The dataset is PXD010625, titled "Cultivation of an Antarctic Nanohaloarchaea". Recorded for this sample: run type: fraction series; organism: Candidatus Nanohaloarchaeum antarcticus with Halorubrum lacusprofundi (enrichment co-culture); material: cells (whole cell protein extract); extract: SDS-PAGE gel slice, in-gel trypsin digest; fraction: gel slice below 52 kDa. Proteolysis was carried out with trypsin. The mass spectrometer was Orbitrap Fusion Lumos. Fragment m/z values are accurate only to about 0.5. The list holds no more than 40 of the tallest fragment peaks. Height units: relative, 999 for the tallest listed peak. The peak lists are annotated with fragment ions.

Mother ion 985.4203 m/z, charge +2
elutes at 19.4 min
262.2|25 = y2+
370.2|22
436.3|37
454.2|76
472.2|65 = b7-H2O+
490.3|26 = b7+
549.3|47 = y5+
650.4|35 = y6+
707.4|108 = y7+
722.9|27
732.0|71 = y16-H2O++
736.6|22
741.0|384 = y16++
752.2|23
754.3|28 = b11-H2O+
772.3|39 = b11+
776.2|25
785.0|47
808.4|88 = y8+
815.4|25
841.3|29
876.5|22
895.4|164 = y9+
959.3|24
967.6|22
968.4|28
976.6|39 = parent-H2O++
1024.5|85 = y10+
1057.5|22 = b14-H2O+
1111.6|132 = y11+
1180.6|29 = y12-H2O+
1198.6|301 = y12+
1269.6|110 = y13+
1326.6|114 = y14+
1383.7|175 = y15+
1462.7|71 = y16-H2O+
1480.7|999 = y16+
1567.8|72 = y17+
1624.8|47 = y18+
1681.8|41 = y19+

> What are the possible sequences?
#1 GGSSGGSPGGASSESTGTGTESR (almost certain, 99%)